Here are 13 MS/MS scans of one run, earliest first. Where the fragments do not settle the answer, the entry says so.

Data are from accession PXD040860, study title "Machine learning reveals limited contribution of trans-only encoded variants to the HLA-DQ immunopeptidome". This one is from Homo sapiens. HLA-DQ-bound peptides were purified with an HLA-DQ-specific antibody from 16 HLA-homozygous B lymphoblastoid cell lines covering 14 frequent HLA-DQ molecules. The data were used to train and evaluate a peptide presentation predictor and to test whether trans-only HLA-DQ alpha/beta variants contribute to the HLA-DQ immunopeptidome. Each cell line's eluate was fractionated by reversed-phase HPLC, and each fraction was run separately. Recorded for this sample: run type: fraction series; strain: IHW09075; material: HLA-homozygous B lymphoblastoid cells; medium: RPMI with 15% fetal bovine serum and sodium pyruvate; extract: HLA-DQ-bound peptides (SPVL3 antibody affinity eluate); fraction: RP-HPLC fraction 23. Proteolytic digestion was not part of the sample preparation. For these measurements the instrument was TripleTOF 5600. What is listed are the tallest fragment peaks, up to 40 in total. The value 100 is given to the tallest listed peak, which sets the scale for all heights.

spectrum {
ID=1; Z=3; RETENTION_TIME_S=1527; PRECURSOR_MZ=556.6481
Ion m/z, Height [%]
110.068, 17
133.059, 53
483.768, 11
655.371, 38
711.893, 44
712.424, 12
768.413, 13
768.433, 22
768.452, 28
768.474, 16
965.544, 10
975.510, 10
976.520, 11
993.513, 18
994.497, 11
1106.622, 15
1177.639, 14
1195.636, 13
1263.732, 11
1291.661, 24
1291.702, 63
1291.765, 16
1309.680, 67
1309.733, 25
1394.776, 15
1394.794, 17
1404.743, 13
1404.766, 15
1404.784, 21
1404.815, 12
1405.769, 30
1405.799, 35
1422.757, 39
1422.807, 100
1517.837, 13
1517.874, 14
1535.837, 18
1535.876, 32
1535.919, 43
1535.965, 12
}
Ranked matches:
* QVKNFVASHIANILN (strong, 90%)
Calculated mass: 1666.9155 Da
Precursor error: +4.2 ppm
Cleavages seen: 4 of 14
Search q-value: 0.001
Assignments:
mz,ion
133.059,y1
1195.636,b11
1309.680,b12
655.371,b12++
1422.807,b13
711.893,b13++
1535.876,b14
768.433,b14++
993.513,b9-H2O
994.497,b9-NH3
1106.622,b10-H2O
1177.639,b11-H2O
1291.702,b12-H2O
1404.766,b13-H2O
1405.769,b13-NH3
1517.874,b14-H2O
1394.776,a13
110.068,immonium H

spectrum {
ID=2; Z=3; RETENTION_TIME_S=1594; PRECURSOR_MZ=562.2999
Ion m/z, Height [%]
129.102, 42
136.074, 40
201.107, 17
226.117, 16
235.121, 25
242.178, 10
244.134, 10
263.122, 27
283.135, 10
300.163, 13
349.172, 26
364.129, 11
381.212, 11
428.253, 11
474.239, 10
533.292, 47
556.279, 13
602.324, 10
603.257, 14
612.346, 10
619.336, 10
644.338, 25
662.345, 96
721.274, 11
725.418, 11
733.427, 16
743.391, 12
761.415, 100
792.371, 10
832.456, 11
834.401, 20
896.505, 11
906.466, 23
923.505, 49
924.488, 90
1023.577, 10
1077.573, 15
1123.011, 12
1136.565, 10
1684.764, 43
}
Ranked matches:
* VKDFATVYVEAIKDS (strong, 90%)
Calculated mass: 1683.8720 Da
Precursor error: +3.5 ppm
Cleavages seen: 5 of 14
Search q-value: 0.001
Assignments:
mz,ion
349.172,y3
533.292,y5
662.345,b6
761.415,b7
381.212,b7++
924.488,b8
644.338,b6-H2O
743.391,b7-H2O
906.466,b8-H2O
733.427,a7
428.253,internal-AIKD
136.074,immonium Y

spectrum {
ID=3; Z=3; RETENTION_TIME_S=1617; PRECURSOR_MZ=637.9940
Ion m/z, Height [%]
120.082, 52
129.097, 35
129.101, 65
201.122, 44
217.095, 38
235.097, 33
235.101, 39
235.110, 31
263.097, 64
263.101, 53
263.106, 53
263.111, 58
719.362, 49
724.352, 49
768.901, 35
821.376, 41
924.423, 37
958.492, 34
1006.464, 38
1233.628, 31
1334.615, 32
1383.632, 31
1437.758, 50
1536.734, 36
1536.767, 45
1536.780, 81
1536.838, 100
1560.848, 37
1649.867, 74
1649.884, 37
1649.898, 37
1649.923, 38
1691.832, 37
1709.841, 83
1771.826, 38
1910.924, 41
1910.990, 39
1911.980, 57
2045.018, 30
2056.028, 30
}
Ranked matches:
* FDIVTKGQVCEMTKEIA (strong, 90%)
Calculated mass: 1910.9482 Da
Precursor error: +6.3 ppm
Cleavages seen: 5 of 16
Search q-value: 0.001
Assignments:
mz,ion
924.423,y8
719.362,y13++
1536.780,y14
768.901,y14++
1649.867,y15
263.101,b2
1709.841,b15
1006.464,y9-NH3
1334.615,b12-NH3
1691.832,b15-H2O
235.110,a2
1911.980,parent
120.082,immonium F

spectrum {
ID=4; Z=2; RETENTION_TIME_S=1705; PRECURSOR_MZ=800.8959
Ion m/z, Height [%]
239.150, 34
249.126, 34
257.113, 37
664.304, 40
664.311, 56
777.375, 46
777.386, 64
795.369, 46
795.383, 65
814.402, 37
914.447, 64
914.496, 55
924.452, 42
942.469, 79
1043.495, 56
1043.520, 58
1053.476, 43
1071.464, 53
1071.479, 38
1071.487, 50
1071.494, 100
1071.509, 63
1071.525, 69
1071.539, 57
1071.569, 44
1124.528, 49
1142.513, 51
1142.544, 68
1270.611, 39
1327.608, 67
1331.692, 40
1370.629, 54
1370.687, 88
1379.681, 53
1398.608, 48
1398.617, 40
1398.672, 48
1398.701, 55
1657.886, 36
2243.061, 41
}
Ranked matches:
* EFGRFASFEAQGALA (very strong, 99%)
Calculated mass: 1599.7682 Da
Precursor error: +5.7 ppm
Cleavages seen: 7 of 14
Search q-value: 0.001
Assignments:
mz,ion
795.383,b7
942.469,b8
1071.487,b9
1142.513,b10
1270.611,b11
1327.608,b12
664.304,b12++
1398.617,b13
777.375,b7-H2O
924.452,b8-H2O
1053.476,b9-H2O
1124.528,b10-H2O
249.126,a2
914.447,a8
1043.495,a9

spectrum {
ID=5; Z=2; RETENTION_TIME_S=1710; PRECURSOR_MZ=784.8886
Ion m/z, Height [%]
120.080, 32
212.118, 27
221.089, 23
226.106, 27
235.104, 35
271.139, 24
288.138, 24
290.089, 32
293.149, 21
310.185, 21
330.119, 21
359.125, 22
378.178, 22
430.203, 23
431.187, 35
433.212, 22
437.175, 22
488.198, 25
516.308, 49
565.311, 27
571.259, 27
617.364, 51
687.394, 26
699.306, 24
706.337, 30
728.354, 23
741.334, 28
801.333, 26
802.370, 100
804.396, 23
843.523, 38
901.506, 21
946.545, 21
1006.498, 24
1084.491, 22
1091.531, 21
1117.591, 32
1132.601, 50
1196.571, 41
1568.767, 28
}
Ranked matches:
* SSDFDACLITKAGLQ (strong, 90%)
Calculated mass: 1567.7552 Da
Precursor error: +4.7 ppm
Cleavages seen: 6 of 14
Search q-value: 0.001
Assignments:
mz,ion
516.308,y5
617.364,y6
843.523,y8
946.545,y9
1132.601,y11
290.089,b3
437.175,b4
1568.767,parent
288.138,internal-ACL
120.080,immonium F

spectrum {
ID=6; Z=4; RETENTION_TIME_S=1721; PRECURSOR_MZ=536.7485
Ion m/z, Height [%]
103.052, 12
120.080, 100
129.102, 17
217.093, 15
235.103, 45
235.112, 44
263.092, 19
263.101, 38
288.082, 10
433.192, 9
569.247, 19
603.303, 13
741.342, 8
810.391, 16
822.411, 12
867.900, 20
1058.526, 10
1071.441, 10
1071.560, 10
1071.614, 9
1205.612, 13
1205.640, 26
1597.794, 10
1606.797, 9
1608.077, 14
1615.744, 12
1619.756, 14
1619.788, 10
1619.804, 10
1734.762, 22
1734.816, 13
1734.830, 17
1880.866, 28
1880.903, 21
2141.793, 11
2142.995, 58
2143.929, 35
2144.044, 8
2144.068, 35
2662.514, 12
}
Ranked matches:
* FDFDGDEIFHVDMAKKET (strong, 90%)
Calculated mass: 2142.9568 Da
Precursor error: +3.8 ppm
Cleavages seen: 6 of 17
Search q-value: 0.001
Assignments:
mz,ion
822.411,y7
1058.526,y9
1205.612,y10
603.303,y10++
1619.788,y14
810.391,y14++
1734.816,y15
867.900,y15++
263.101,b2
235.112,a2
288.082,internal-DGD
120.080,immonium F

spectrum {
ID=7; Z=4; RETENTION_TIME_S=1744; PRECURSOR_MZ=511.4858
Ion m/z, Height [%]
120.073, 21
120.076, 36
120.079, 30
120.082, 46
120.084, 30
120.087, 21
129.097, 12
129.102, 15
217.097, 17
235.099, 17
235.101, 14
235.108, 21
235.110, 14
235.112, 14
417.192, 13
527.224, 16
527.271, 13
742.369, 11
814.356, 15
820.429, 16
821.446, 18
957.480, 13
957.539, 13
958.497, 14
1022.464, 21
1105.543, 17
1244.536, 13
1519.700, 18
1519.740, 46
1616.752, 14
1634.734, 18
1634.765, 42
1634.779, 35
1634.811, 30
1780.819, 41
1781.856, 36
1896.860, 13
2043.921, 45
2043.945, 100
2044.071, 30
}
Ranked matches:
* FDFDGDEIFHVDMAKKE (weak, 60%)
Assignments:
mz,ion
820.429,y7
957.480,y8
1780.819,y15
1616.752,y14-NH3
235.108,a2
120.082,immonium F
958.497,y8 13C

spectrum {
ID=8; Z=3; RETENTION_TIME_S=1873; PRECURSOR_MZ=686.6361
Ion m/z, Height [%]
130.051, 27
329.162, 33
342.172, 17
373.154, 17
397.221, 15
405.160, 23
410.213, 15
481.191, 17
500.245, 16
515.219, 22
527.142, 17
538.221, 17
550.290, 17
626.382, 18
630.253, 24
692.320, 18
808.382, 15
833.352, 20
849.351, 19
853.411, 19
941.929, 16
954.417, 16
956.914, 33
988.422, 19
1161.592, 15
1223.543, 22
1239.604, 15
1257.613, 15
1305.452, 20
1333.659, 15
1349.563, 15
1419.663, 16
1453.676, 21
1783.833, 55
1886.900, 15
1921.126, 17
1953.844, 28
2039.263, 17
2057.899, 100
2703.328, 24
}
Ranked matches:
* EENHGKLDVNSNCVNEEQ (weak, 60%)
Assignments:
mz,ion
405.160,y3
808.382,b7
1223.543,b11
130.051,y1-NH3
2057.899,parent

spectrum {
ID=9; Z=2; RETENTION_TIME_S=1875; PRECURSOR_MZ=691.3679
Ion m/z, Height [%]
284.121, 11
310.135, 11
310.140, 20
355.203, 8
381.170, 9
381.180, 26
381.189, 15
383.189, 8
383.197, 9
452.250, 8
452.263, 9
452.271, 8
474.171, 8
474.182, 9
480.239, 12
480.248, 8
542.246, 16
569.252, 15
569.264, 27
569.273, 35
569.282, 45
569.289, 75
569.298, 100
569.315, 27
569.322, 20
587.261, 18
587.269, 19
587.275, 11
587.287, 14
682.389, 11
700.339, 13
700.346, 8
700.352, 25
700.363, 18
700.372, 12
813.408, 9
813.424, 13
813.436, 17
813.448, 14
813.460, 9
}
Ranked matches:
* SGEEALIIPPDAVA (strong, 90%)
Calculated mass: 1380.7137 Da
Precursor error: +5.5 ppm
Cleavages seen: 4 of 13
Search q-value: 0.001
Assignments:
mz,ion
569.289,y6
682.389,y7
474.182,b5
587.269,b6
700.352,b7
813.436,b8
569.252,b6-H2O
284.121,internal-PDA
310.140,internal-PPD
381.180,internal-PPDA
383.189,internal-PDAV
480.248,internal-PPDAV

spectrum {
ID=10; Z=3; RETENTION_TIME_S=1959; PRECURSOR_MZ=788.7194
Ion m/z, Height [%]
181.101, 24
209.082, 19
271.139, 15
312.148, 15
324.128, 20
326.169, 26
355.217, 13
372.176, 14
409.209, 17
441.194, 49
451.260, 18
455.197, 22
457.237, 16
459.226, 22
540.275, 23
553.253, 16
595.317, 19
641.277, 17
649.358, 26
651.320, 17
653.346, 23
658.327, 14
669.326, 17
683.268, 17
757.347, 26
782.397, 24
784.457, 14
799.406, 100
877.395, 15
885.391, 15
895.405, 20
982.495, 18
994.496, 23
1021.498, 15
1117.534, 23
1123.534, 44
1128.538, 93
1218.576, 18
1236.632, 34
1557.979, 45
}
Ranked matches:
* EPDLPEVDVELPTMPKDSPQQ (strong, 90%)
Calculated mass: 2363.1203 Da
Precursor error: +6.8 ppm
Cleavages seen: 8 of 20
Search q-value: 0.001
Assignments:
mz,ion
372.176,y3
459.226,y4
799.406,y7
1128.538,y10
455.197,b4
895.405,b8
994.496,b9
1123.534,b10
1236.632,b11
441.194,y4-H2O
782.397,y7-NH3
324.128,b3-H2O
877.395,b8-H2O
1218.576,b11-H2O
457.237,internal-DVEL
540.275,internal-PEVDV
669.326,internal-PEVDVE

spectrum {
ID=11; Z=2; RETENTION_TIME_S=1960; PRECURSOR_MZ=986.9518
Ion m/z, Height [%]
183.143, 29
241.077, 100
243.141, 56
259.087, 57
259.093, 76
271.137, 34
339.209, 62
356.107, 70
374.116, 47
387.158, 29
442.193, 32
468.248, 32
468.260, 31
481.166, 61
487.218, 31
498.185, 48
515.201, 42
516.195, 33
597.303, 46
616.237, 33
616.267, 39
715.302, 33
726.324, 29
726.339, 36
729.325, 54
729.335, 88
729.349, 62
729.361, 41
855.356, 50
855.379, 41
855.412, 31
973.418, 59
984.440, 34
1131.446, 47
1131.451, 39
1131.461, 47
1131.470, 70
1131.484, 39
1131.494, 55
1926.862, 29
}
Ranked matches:
* EEDIEIIPIQEEEEEE (strong, 90%)
Calculated mass: 1971.8684 Da
Precursor error: +10.4 ppm
Cleavages seen: 6 of 15
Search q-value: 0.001
Assignments:
mz,ion
1131.470,y9
259.093,b2
374.116,b3
487.218,b4
616.237,b5
729.335,b6
241.077,b2-H2O
356.107,b3-H2O
339.209,internal-PIQ
387.158,internal-QEE
468.248,internal-PIQE
516.195,internal-QEEE
726.339,internal-PIQEEE

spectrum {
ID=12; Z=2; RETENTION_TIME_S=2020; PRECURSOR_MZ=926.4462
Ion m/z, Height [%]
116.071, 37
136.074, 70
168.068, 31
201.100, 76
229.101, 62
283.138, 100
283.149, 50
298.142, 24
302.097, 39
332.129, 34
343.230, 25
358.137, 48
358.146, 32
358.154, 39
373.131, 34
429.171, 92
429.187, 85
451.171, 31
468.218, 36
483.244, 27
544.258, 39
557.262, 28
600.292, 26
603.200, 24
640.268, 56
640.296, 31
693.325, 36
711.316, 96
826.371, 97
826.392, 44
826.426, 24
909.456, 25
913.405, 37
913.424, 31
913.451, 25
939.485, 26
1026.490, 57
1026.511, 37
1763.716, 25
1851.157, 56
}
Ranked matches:
* GDEIGLDAAALPGQPMEAP (strong, 90%)
Calculated mass: 1850.8720 Da
Precursor error: +3.1 ppm
Cleavages seen: 5 of 18
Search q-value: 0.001
Assignments:
mz,ion
116.071,y1
544.258,y5
826.371,y8
939.485,y9
302.097,b3
913.424,b10
1026.511,b11
298.142,y3-H2O
429.187,y4-H2O
711.316,y7-H2O
283.138,internal-PGQ
332.129,internal-MEA
358.146,internal-PME
640.268,internal-PGQPME

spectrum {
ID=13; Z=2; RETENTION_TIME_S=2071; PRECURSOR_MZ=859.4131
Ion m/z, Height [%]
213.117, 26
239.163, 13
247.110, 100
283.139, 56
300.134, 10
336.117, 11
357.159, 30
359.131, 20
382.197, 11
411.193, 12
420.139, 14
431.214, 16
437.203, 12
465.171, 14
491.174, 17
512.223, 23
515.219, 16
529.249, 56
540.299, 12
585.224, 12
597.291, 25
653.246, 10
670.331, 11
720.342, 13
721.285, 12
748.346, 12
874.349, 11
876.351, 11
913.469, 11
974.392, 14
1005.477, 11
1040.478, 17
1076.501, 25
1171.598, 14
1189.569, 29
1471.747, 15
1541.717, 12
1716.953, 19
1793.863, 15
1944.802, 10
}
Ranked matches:
* YGDEIGLDAAALPGQPM (strong, 90%)
Calculated mass: 1716.8029 Da
Precursor error: +5.1 ppm
Cleavages seen: 7 of 16
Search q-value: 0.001
Assignments:
mz,ion
247.110,y2
529.249,y5
336.117,b3
465.171,b4
748.346,b7
1005.477,b10
1076.501,b11
1189.569,b12
1471.747,b15
357.159,y3-H2O
512.223,y5-NH3
1171.598,b12-H2O
283.139,internal-PGQ